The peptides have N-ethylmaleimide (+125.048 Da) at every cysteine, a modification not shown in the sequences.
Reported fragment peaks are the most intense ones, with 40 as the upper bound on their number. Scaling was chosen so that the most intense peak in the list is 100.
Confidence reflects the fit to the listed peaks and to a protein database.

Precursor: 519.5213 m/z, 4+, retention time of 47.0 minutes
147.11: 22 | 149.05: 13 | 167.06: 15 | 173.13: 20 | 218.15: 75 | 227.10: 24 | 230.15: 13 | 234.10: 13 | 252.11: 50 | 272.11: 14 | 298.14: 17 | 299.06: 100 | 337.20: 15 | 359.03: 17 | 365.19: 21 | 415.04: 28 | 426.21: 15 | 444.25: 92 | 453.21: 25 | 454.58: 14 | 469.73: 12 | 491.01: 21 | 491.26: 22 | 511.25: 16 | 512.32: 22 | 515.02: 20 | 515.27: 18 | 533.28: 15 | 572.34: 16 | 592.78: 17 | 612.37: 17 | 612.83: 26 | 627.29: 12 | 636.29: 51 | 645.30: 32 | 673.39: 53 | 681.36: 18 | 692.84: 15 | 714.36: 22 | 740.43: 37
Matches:
1. GGHLSVYHSTYSITKPEAK, confident, 99%
Calculated mass: 2074.0484 Da
Error: +3.7 ppm
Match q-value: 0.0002
Organism: Drosophila melanogaster
Residues the ladder does not order: S5-Y7, T10-S12, P16-E17
Peaks accounted for: 444.25 -> y4; 218.15 -> y2; 673.39 -> y6; 636.29 -> b12-H2O²⁺; 252.11 -> b3; 645.30 -> b12²⁺; 612.83 -> y11²⁺; 227.10 -> internal PE; 714.36 -> b7; 491.26 -> y17⁴⁺ 13C; 147.11 -> y1; 365.19 -> b4; 491.01 -> y17⁴⁺; 515.02 -> precursor-H2O⁴⁺; 515.27 -> precursor-H2O⁴⁺ 13C; 681.36 -> y12²⁺; 592.78 -> b11-H2O²⁺; 298.14 -> internal PEA; 572.34 -> y5; 511.25 -> b10-H2O²⁺; 533.28 -> b6-H2O; 692.84 -> b13-H2O²⁺; 337.20 -> y6²⁺; 426.21 -> b8²⁺; 454.58 -> y12³⁺; 230.15 -> internal TK; 234.10 -> b3-H2O; 469.73 -> b9²⁺

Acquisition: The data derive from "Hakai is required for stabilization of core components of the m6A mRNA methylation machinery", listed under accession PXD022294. In terms of species, the sample is from Drosophila melanogaster. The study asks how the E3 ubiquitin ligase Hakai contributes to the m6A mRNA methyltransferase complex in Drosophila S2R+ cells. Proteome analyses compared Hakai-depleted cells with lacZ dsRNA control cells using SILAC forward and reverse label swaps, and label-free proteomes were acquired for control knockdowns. Sample details: strain: S2R+; material: cells; silac mix: Hakai knockdown (heavy) vs lacZ control knockdown (light), forward. The proteins underwent trypsin digestion. Measured on Q Exactive Plus (HCD).